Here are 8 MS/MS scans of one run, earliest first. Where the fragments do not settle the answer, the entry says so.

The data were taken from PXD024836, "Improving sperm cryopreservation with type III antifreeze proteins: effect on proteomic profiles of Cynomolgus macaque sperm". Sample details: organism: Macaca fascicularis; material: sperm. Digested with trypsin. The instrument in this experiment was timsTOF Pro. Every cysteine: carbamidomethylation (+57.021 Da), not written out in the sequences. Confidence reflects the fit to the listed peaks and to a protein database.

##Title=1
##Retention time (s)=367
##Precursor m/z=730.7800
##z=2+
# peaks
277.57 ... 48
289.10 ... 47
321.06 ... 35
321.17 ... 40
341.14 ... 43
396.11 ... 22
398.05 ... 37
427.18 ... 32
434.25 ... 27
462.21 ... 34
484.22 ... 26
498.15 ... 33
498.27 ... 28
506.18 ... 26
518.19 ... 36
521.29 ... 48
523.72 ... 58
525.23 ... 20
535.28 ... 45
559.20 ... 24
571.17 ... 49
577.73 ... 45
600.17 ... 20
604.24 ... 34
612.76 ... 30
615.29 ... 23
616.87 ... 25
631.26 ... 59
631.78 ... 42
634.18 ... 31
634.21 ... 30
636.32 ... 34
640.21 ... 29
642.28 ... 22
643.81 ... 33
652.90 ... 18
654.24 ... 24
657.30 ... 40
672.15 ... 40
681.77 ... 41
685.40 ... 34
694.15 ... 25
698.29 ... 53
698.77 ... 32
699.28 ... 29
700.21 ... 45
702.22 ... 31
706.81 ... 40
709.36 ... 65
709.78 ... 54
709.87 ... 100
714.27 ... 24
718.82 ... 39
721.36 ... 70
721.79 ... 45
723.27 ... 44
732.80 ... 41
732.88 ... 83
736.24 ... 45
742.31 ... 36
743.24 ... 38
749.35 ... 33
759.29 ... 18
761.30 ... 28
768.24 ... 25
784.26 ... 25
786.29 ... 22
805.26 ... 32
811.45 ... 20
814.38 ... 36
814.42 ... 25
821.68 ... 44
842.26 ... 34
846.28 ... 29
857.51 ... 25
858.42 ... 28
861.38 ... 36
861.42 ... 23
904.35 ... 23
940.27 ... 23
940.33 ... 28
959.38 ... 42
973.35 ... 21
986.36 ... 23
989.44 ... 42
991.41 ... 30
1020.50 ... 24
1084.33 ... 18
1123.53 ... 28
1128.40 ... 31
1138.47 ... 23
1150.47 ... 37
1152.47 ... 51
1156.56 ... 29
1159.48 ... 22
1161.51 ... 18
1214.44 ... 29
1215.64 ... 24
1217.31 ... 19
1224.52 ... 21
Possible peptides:
1. YM[Oxidation]CEN[Ammonia-loss]QDSISSK (prob. 25%)
2. YM[Oxidation]CENQ[Ammonia-loss]DSISSK (prob. 15%)
3. something else (prob. 60%)
Marked peaks for the leading candidate:
  321.17 y3+
  434.25 y4+
  521.29 y5+
  600.17 b4+
  636.32 y6+
  698.77 parent-CH4SO++
  721.79 parent-H2O++
  861.38 y8+
  940.27 b7+
  1150.47 y10+

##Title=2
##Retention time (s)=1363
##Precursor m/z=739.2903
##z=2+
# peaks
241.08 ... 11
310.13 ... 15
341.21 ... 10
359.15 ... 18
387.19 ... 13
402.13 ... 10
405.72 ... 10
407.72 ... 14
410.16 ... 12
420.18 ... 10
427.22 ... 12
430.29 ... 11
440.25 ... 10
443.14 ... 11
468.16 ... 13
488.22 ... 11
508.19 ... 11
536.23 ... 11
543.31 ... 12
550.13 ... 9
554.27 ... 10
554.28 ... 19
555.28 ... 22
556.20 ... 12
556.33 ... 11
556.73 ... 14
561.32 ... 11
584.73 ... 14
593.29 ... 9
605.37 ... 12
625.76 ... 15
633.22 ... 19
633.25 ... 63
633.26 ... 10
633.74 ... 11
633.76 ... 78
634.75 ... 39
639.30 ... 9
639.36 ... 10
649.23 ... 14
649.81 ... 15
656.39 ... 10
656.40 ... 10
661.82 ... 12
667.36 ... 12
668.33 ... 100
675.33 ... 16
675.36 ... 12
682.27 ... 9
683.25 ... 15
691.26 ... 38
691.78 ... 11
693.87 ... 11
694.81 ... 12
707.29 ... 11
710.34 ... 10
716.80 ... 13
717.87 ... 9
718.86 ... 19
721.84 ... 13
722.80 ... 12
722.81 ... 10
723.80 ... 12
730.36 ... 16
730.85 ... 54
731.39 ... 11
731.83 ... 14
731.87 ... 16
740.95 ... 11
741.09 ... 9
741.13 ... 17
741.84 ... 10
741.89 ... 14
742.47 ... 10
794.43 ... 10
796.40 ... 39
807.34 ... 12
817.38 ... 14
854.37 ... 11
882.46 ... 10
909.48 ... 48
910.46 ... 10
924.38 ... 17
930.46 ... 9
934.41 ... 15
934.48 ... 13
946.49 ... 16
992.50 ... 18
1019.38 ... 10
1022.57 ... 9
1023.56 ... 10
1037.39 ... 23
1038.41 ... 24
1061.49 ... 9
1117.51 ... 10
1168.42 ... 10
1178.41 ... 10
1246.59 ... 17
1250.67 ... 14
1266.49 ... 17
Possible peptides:
1. PDPMDDTCFSHR (prob. 80%)
2. something else (prob. 20%)
Marked peaks:
  310.13 b3+
  556.20 b5+
  584.73 y9++
  633.25 y10++
  807.34 y6+
  1019.38 y8-H2O+
  1037.39 y8+
  1168.42 y9+

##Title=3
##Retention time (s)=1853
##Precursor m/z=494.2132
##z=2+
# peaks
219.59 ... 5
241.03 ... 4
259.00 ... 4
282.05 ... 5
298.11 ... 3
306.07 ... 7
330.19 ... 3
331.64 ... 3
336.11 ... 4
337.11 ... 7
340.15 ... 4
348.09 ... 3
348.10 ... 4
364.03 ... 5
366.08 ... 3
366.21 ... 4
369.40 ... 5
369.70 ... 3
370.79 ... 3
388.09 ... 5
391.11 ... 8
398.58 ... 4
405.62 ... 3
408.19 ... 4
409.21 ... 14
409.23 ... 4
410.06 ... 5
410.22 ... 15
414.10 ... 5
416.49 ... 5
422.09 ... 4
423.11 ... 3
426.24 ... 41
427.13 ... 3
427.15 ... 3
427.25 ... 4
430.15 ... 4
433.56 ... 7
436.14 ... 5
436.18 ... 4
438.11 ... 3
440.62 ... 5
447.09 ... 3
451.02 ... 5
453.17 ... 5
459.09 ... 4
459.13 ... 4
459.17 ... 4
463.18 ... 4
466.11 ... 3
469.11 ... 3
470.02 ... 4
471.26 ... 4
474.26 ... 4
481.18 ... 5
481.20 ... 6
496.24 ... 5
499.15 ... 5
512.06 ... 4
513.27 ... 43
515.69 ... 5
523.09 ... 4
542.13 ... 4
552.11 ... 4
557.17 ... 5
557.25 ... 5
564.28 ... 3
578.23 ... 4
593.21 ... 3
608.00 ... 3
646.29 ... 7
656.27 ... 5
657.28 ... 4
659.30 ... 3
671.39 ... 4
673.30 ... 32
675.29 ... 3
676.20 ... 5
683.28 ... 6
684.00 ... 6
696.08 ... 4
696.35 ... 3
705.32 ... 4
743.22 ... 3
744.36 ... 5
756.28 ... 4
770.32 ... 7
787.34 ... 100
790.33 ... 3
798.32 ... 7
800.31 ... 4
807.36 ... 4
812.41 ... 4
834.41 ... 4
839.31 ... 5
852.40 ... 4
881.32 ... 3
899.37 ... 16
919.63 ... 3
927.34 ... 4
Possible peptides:
1. AENCSPGPR (prob. 98%)
Marked peaks:
  298.11 b3-NH3+
  409.21 y4-NH3+
  426.24 y4+
  459.17 internal NCSP
  496.24 y5-NH3+
  513.27 y5+
  673.30 y6+
  770.32 y7-NH3+
  787.34 y7+
  899.37 y8-NH3+

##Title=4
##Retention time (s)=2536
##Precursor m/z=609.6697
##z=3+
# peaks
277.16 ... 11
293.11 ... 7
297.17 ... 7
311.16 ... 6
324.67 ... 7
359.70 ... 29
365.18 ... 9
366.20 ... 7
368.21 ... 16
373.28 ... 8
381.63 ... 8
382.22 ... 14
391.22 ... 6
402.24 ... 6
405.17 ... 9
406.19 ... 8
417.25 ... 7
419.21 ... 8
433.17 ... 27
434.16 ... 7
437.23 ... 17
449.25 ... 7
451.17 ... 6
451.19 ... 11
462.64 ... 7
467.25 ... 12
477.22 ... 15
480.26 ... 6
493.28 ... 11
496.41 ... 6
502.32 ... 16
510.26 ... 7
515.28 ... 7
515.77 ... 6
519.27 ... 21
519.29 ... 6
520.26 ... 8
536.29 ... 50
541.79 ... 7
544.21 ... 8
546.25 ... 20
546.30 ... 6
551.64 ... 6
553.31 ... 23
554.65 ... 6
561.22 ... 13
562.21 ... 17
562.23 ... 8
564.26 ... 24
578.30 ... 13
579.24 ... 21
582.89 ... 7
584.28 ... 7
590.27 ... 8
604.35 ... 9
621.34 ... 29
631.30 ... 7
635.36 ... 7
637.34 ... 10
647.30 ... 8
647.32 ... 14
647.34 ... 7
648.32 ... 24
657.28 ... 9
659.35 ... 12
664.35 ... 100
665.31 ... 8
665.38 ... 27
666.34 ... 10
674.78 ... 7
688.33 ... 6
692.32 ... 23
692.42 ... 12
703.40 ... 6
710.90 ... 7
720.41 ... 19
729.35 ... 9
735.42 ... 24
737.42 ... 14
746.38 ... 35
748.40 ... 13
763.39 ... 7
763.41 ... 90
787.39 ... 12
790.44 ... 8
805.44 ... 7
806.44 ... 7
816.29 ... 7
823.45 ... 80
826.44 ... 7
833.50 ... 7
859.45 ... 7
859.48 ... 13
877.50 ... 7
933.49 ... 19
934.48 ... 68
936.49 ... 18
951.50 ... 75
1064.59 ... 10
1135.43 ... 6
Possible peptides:
1. NIHK[Carbamyl]QVIQSAYEIIK (prob. 90%)
Marked peaks:
  293.11 internal YE
  365.18 b3+
  373.28 y3+
  406.19 internal YEI
  467.25 y8-H2O++
  502.32 y4+
  519.27 b4-NH3+
  536.29 b4+
  546.30 b9++
  647.32 b5-NH3+
  664.35 b5+
  665.38 y5+
  735.42 a6+
  746.38 b6-NH3+
  763.41 b6+
  805.44 y7-H2O+
  806.44 y7-H2O+ M+1
  823.45 y7+
  859.48 b7-NH3+
  933.49 y8-H2O+
  934.48 y8-NH3+
  951.50 y8+
  1064.59 y9+

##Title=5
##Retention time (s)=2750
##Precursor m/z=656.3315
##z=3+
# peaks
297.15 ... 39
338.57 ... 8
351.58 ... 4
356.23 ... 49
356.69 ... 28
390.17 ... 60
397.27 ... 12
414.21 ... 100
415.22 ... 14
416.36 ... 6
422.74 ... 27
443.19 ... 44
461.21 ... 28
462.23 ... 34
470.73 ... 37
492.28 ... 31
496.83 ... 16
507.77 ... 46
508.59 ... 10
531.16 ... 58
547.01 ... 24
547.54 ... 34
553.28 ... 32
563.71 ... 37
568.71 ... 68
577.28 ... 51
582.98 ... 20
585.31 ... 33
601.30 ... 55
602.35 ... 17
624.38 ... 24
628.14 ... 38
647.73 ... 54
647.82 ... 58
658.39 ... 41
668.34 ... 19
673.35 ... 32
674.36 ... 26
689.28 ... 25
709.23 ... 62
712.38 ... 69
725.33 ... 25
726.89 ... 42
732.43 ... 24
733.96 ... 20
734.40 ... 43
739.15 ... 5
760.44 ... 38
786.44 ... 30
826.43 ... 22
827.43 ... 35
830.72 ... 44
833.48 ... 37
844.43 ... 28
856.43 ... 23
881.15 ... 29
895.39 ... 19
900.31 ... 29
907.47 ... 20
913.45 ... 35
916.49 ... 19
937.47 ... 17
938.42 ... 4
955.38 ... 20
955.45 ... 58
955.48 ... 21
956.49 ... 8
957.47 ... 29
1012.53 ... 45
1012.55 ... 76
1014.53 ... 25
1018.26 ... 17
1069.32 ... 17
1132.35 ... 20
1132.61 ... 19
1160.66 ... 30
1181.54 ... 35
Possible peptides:
1. IHYIGQNEPELLVAHAY (prob. 99%)
Marked peaks:
  356.69 b6++
  390.17 y3+
  414.21 b3+
  461.21 y4+
  462.23 internal YIGQ
  647.82 b11++
  712.38 b6+
  786.44 y7+
  826.43 b7+
  937.47 b8-H2O+
  938.42 b8-NH3+
  955.45 b8+
  1012.55 y9+
  1181.54 b10+

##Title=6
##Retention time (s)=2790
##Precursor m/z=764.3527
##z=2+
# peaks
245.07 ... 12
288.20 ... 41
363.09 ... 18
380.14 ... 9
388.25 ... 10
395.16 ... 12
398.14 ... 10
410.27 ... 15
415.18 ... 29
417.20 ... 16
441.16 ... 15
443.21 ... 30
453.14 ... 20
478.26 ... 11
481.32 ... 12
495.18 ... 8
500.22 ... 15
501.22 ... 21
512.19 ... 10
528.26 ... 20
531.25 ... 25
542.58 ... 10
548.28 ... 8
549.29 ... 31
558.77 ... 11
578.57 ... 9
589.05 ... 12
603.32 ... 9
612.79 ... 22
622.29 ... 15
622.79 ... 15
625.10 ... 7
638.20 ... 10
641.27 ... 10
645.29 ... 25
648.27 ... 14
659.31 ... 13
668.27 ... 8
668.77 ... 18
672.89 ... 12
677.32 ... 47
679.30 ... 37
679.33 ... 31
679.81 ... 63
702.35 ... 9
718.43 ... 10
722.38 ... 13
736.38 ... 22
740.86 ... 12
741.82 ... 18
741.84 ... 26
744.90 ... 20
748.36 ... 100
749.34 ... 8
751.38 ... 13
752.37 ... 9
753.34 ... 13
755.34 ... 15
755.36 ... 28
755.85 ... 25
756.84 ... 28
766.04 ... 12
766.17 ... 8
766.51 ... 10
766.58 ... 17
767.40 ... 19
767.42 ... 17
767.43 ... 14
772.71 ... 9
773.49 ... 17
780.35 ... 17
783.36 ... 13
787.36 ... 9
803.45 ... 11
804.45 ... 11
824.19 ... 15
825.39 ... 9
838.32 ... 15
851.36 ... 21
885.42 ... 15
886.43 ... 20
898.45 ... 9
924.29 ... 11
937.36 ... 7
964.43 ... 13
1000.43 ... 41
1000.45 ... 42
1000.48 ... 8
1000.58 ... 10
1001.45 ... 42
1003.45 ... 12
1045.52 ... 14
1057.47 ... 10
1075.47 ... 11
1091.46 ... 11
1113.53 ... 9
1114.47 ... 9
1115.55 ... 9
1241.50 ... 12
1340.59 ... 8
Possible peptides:
1. GLDEIDHAEMELR (prob. 99%)
Marked peaks:
  288.20 y2+
  415.18 b4+
  417.20 b8-H2O++
  443.21 y7++
  528.26 b5+
  531.25 y4-NH3+
  548.28 y4+
  612.79 y10-H2O++
  659.31 y5-H2O+
  677.32 y5+
  679.30 y11++
  748.36 y6+
  755.36 parent-H2O++
  755.85 parent-NH3++
  780.35 b7+
  885.42 y7+
  1000.45 y8+
  1001.45 y8+ M+1
  1113.53 y9+
  1340.59 y11-NH3+

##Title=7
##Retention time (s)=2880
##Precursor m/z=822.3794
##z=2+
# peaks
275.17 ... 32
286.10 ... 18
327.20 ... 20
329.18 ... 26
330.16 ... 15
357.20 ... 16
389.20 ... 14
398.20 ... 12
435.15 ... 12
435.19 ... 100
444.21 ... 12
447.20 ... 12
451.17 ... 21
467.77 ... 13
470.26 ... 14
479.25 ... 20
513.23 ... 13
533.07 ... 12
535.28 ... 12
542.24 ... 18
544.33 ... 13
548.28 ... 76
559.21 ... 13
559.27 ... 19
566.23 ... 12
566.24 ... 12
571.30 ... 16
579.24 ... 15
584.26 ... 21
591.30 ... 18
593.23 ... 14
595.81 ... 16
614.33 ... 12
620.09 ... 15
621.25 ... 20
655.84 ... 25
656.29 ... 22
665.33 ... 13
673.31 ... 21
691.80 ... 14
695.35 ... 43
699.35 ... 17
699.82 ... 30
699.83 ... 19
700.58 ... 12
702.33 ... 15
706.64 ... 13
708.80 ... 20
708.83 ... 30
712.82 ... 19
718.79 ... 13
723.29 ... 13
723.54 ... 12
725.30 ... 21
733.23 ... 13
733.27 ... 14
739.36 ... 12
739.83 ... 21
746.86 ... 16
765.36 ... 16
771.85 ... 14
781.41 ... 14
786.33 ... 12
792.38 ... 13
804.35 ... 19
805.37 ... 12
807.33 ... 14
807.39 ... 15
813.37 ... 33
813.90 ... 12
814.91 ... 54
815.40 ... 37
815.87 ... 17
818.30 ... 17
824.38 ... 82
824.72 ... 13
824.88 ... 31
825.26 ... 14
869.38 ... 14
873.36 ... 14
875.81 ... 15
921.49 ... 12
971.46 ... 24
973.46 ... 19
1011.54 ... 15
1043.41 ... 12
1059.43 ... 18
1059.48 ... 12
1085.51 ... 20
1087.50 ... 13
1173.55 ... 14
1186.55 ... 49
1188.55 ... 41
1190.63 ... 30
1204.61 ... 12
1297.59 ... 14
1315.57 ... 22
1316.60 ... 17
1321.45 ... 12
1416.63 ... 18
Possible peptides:
1. NITETNFEFLCQK (prob. 99%)
Marked peaks:
  275.17 y2+
  329.18 b3+
  435.19 y3+
  542.24 b5-NH3+
  548.28 y4+
  559.27 b5+
  656.29 b6-NH3+
  673.31 b6+
  695.35 y5+
  699.82 y11-H2O++
  708.83 y11++
  765.36 y12++
  813.37 parent-H2O++
  824.38 y6+
  971.46 y7+
  1085.51 y8+
  1186.55 y9+
  1297.59 y10-H2O+
  1315.57 y10+
  1416.63 y11+

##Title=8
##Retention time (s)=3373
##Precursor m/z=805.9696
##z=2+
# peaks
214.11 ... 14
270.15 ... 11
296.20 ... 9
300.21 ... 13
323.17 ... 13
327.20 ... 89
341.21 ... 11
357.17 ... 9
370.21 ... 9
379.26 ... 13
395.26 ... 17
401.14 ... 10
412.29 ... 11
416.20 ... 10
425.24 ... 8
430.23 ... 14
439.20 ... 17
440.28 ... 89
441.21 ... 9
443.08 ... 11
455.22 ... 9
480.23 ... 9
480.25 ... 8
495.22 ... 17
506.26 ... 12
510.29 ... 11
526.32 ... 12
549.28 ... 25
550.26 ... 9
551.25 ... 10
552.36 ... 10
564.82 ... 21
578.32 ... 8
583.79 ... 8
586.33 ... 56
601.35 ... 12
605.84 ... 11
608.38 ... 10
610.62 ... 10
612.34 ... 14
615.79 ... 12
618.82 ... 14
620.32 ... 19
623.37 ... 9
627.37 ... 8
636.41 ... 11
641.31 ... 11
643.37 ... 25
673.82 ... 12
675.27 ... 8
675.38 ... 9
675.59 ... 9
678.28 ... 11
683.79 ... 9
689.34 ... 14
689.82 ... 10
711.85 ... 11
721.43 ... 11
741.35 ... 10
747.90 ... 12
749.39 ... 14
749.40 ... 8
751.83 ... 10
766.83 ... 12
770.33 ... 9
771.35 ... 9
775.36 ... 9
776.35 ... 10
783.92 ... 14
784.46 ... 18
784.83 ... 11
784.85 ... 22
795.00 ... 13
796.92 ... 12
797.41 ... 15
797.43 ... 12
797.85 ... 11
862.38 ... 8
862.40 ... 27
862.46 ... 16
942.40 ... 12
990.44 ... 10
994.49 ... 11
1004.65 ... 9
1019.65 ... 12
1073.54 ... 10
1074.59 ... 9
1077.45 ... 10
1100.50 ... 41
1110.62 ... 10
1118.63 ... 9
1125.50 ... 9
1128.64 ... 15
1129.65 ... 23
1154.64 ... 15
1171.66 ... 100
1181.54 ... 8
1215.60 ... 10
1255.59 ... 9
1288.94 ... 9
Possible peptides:
1. VNIIPVIAK[Carbamyl]ADTVSK (prob. 40%)
2. something else (prob. 60%)
Marked peaks:
  327.20 b3+
  440.28 b4+
  549.28 y5+
  586.33 y11++
  620.32 y6+
  636.41 b6+
  862.46 y8+
  1074.59 y10+
  1154.64 y11-NH3+
  1171.66 y11+